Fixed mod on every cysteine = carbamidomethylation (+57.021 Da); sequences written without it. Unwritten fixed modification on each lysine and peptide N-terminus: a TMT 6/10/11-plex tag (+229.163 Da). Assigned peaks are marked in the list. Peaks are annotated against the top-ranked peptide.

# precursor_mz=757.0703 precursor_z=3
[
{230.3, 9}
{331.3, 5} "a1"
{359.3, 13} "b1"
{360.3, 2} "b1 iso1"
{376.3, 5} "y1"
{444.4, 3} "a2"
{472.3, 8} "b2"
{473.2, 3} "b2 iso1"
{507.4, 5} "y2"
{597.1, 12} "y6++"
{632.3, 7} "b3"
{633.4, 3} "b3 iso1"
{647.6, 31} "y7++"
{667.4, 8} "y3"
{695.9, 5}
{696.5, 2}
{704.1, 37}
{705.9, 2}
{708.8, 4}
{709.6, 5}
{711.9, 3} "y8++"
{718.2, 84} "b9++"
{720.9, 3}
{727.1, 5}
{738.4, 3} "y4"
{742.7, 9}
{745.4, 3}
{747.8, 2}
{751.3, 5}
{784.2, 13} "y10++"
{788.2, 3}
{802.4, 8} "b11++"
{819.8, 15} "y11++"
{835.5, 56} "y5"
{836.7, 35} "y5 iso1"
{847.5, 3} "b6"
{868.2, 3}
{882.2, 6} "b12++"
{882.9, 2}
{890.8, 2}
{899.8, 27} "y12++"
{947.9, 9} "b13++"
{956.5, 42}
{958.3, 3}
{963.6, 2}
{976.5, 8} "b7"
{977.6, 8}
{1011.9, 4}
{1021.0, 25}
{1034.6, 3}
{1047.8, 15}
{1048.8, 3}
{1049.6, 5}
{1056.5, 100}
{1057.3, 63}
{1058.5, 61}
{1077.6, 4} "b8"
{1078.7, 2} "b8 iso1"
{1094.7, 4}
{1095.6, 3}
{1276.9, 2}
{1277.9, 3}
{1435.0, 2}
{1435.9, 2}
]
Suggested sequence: EICAGSETKPACMK 99%
Theoretical neutral mass: 2268.1885 Da | Cleavages seen: 12 of 13 | From protein: S1/P1 Nuclease (PAPYR_6817, A0ABQ8UEG6) | Residues: 196-209 | Precursor neutral mass: 2268.189 Da | Order taken from the database: G5-S6

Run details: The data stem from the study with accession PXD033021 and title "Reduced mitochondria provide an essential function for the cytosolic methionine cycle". Species: Paratrimastix pyriformis. Sample conditions: material: cells; tmt channels: differential centrifugation subcellular fractions (LOPIT). For digestion, trypsin was used. Fragmentation: CID; instrument: Orbitrap Fusion. The fragment scans are low resolution (about ±0.5 m/z).